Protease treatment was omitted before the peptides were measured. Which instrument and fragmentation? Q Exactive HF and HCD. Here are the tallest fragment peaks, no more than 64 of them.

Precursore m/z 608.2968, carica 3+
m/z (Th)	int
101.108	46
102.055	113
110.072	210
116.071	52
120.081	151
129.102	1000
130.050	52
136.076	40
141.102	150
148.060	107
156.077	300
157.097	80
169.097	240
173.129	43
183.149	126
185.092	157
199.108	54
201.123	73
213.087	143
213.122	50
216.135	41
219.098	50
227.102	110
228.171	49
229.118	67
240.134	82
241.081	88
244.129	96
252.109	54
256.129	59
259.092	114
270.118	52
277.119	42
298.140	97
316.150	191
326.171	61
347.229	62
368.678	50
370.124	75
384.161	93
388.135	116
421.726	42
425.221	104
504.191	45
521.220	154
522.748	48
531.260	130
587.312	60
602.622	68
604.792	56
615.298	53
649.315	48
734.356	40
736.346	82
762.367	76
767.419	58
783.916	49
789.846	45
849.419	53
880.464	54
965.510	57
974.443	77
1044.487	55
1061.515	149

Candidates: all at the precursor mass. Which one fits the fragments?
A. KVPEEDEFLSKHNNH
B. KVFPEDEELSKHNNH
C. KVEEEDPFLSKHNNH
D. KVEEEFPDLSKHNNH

It's D: KVEEEFPDLSKHNNH. Ion matches (b and y): 11 for A, 11 for B, 13 for C and 15 for D.

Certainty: 0.99
Fragment assignments:
156.077,y1
270.118,y2
384.161,y3
521.220,y4
649.315,y5
736.346,y6
368.678,y6++
425.221,y7++
1061.515,y9
531.260,y9++
604.792,y10++
228.171,b2
615.298,b5
762.367,b6
974.443,b8
252.109,y2-H2O
504.191,y4-NH3
1044.487,y9-NH3
522.748,y9-NH3++
789.846,y13-NH3++
101.108,a1
602.622,precursor-NH3+++
298.140,internal DLS-H2O
316.150,internal DLS
326.171,internal PDL
370.124,internal EEE-H2O
388.135,internal EEE
102.055,E immonium
110.072,H immonium
120.081,F immonium